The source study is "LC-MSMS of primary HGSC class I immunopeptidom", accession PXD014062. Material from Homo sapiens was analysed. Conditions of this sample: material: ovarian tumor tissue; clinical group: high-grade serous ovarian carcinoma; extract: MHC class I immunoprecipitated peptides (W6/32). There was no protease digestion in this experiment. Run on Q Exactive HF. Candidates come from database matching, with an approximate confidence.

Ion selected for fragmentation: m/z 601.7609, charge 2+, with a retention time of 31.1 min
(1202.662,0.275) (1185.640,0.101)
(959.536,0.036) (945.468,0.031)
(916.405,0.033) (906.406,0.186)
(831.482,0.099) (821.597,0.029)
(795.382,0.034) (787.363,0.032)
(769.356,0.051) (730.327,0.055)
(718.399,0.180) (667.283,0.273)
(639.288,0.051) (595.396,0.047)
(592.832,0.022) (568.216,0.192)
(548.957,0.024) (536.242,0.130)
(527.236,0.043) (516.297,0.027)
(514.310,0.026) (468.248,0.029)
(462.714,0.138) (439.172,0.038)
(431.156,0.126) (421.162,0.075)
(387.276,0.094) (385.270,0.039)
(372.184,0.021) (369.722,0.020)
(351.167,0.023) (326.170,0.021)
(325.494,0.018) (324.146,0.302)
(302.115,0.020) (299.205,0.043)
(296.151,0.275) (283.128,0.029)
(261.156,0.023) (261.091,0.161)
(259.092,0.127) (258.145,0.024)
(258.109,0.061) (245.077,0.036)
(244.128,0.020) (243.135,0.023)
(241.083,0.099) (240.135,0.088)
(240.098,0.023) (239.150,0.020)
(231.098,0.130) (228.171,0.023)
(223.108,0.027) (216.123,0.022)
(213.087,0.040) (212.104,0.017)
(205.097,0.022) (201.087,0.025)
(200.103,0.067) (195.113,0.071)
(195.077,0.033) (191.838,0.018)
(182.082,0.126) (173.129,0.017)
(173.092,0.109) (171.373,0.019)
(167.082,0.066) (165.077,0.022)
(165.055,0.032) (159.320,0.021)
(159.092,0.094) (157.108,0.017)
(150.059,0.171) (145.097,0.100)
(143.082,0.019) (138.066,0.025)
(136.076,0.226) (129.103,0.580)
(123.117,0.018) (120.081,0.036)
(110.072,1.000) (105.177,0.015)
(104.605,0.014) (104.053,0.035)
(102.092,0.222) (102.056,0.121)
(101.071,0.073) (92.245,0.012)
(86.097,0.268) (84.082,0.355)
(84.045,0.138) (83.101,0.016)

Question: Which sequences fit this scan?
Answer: HWDEVKEEM
Est. probability: 99%

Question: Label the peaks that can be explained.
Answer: 150.06 is y1; 536.24 is y4; 324.15 is b2; 439.17 is b3; 568.22 is b4; 667.28 is b5; 795.38 is b6; 462.71 is b7^2; 527.24 is b8^2; 261.09 is y2-18; 421.16 is b3-18; 906.41 is b7-18; 296.15 is a2; 639.29 is a5; 431.16 is internal WDE; 84.05 is imm E-18; 84.08 is imm K-17; 102.06 is imm E; 104.05 is imm M; 110.07 is imm H; 159.09 is imm W

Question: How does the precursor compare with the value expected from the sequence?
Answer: Taking 601.7610 as the calculated m/z, the error equals -0.1 ppm.

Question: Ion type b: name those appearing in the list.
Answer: b2, b3, b4, b5, b6, b7 and b8.